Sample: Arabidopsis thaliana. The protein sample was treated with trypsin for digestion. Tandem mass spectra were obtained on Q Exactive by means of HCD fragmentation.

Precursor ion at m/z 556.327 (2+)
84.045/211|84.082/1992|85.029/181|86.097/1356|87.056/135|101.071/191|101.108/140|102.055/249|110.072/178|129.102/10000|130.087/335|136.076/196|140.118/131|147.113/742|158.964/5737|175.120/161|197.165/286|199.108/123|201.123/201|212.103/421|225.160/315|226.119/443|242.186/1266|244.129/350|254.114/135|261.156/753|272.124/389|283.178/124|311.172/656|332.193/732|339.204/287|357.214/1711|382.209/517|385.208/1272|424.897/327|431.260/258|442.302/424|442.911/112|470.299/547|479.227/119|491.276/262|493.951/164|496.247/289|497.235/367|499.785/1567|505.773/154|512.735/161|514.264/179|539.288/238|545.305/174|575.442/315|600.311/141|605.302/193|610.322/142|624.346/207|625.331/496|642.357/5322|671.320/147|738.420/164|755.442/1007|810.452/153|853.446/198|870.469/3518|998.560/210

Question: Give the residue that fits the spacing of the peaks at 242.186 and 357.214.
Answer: Gap of 115.028 observed, consistent with residue mass 115.027 for aspartate (D).

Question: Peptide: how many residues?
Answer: The peptide is 10 residues long.

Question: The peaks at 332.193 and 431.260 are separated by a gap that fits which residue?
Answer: The distance between the peaks is 99.067, which fits the residue mass of valine (V), 99.068.

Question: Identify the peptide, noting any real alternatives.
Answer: LKDIPNVANK
ID confidence: 99%

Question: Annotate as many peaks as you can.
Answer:
| m/z | ion |
|---|---|
| 147.113 | y1 |
| 261.156 | y2 |
| 332.193 | y3 |
| 431.260 | y4 |
| 545.305 | y5 |
| 642.357 | y6 |
| 755.442 | y7 |
| 870.469 | y8 |
| 998.560 | y9 |
| 499.785 | y9^2 |
| 242.186 | b2 |
| 357.214 | b3 |
| 470.299 | b4 |
| 129.102 | y1-18 |
| 130.087 | y1-17 |
| 244.129 | y2-17 |
| 625.331 | y6-17 |
| 738.420 | y7-17 |
| 853.446 | y8-17 |
| 491.276 | y9-17^2 |
| 225.160 | b2-17 |
| 339.204 | b3-18 |
| 442.302 | a4 |
| 212.103 | PN internal |
| 311.172 | PNV internal |
| 382.209 | PNVA internal |
| 84.082 | imm K-17 |
| 86.097 | imm L/I |
| 87.056 | imm N |
| 101.108 | imm K |

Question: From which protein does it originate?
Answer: DEK domain-containing chromatin-associated protein 3 (DEK3, Q9SUA1), residues 351 to 360 (not unique: other genes encoding it, 4).